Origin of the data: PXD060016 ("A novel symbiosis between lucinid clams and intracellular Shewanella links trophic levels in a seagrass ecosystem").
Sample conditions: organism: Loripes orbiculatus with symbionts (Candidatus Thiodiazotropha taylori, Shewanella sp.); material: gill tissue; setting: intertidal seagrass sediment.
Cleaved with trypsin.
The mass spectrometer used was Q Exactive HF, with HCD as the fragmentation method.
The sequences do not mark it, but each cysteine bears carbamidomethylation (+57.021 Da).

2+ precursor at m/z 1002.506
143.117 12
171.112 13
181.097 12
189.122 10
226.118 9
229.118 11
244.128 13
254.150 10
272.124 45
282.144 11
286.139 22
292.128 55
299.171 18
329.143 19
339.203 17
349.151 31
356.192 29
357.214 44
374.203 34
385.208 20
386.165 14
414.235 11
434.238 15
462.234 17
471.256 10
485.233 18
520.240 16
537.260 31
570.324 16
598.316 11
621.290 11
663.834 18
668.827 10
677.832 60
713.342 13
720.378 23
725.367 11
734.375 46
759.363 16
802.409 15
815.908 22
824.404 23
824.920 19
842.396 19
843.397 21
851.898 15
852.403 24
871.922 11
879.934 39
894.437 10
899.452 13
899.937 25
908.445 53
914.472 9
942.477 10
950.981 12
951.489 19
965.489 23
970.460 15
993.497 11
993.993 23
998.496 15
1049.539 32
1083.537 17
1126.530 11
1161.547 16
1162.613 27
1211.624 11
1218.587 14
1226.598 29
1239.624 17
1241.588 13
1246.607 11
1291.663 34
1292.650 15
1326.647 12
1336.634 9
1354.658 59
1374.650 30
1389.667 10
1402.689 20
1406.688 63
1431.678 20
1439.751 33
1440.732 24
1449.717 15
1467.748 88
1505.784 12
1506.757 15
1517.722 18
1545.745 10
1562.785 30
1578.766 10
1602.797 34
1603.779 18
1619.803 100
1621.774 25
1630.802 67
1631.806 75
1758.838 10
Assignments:
y(2) +LG	189.122
y(4) +QG	374.203
y(5) +Y	537.260
y(9)	1049.539
y(10) +I	1162.613
y(11) +E	1291.663
y(12) +D	1406.688
y(14) +GV	1562.785
y(15) +G	1619.803
b(2) +IN[Deamidated]	229.118
b(3) +G	286.139
b(4) +V	385.208
b(7) +GGV	598.316
b(8) +D	713.342
b(9) +E	842.396
b(12) +IRD	1226.598
b(13) +Q	1354.658
b(13) 2+	677.832
b(14) +I	1467.748
b(14) 2+	734.375
b(15) +Y	1630.802
b(15) 2+	815.908
b(16) 2+ +Q	879.934
b(17) 2+ +G	908.445
y(2)-H2O	171.112
y(4)-H2O	356.192
y(5)-NH3	520.240
y(12)-NH3	1389.667
y(14)-NH3	1545.745
b(13)-H2O	1336.634
b(13)-H2O 2+	668.827
b(14)-H2O	1449.717
b(14)-H2O 2+	725.367
b(17)-H2O 2+	899.452
b(17)-NH3 2+	899.937
a(4)	357.214
a(7)	570.324
a(14)	1439.751
prec-H2O 2+	993.497
prec-NH3 2+	993.993
int N[Deamidated]GV	272.124
int YQ	292.128
int QGL	299.171
int N[Deamidated]GVG	329.143
int YQG	349.151
int IYQG	462.234
b(15) isotope	1631.806
Best candidate: IN[Deamidated]GVGGVDEIRDQIYQGLG
Confidence: 98%
Competing matches: none
Intensity explained: 64% | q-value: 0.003 | Source protein: Adenylate kinase (adk, A0A9E4U0F0) | Precursor neutral mass: 2002.997 Da | Stretches of unproven order: I1-N2, G6-V7, R11-D12, L18-G19